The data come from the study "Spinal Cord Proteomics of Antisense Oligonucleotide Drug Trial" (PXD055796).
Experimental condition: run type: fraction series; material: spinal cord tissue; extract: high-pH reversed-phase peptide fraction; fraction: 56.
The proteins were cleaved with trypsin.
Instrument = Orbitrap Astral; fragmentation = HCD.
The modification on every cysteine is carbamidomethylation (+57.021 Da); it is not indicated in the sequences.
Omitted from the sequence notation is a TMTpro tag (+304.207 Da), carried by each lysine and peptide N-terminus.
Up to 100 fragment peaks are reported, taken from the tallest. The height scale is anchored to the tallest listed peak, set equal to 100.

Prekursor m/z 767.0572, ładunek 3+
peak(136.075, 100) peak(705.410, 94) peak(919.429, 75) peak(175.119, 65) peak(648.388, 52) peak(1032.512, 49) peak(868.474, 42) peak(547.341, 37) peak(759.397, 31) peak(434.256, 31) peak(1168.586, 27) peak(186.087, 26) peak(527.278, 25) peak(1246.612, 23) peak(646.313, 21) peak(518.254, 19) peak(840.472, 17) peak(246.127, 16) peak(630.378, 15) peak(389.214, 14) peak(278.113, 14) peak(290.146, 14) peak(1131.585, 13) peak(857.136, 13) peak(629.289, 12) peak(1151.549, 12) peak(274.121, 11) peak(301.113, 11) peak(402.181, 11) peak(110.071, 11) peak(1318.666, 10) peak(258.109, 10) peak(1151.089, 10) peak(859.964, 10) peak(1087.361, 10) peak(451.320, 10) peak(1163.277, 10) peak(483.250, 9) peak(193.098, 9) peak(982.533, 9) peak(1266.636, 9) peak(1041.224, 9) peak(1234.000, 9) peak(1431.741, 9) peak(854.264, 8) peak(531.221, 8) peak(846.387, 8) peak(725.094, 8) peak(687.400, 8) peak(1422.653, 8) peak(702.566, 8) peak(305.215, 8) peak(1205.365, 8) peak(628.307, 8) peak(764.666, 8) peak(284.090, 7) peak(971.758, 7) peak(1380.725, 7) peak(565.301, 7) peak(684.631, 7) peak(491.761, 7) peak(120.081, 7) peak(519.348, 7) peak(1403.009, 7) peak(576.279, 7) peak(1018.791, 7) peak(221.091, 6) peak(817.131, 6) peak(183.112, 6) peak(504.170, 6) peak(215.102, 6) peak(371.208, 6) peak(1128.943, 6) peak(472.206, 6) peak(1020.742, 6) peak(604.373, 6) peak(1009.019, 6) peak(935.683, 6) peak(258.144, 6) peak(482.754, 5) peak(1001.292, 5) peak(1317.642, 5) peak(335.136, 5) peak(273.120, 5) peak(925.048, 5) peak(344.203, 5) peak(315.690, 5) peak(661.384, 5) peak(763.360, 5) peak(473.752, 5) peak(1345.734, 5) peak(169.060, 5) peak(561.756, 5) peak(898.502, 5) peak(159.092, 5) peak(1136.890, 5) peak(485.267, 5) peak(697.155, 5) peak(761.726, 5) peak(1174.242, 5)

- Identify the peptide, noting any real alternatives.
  {"ELTGYNADVICLQEVDR": "firm"}

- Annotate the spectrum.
  175.119 y1 | 290.146 y2 | 389.214 y3 | 518.254 y4 | 646.313 y5 | 759.397 y6 | 919.429 y7 | 1032.512 y8 | 1131.585 y9 | 1246.612 y10 | 1317.642 y11 | 434.256 b1 | 547.341 b2 | 648.388 b3 | 705.410 b4 | 868.474 b5 | 1168.586 b8 | 1380.725 b10 | 273.120 y2-17 | 371.208 y3-18 | 628.307 y5-18 | 629.289 y5-17 | 630.378 b3-18 | 687.400 b4-18 | 1151.549 b8-17 | 519.348 a2 | 840.472 a5 | 186.087 int NA | 193.098 int GY-28 | 215.102 int DV | 221.091 int GY | 246.127 int IC-28 | 258.109 int QE | 274.121 int IC | 278.113 int YN | 301.113 int NAD | 335.136 int GYN | 402.181 int CLQ | 472.206 int QEVD | 531.221 int CLQE | 136.075 Imm-Y | 305.215 whole tag

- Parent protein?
  2',5'-phosphodiesterase 12 (PDE12, Q6L8Q7), residues 338 to 354.

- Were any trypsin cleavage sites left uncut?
  The peptide contains none.

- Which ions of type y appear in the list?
  y1, y2, y3, y4, y5, y6, y7, y8, y9, y10 and y11.

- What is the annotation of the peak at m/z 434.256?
  For m/z 434.256, the assignment is b1: the first residue (E), charge 1+.